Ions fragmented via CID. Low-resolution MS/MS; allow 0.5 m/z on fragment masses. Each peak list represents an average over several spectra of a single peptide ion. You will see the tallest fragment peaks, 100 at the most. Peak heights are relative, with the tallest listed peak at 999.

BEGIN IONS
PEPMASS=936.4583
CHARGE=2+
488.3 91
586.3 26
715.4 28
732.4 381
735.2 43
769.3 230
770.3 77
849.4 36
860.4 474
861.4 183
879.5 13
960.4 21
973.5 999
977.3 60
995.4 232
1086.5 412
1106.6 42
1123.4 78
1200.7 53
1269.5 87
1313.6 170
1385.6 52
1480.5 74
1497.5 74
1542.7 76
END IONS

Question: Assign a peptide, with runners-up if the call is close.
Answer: NTNNDNLILQEDINNK 99%

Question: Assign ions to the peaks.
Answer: 488.3 y4, 586.3 y5-NH3, 732.4 y6, 769.3 b7-NH3, 770.3 b7-NH3 13C, 860.4 y7, 861.4 y7 13C, 973.5 y8, 995.4 b9-NH3, 1086.5 y9, 1123.4 b10-NH3, 1269.5 b11, 1313.6 y11, 1480.5 b13-NH3, 1497.5 b13, 1542.7 y13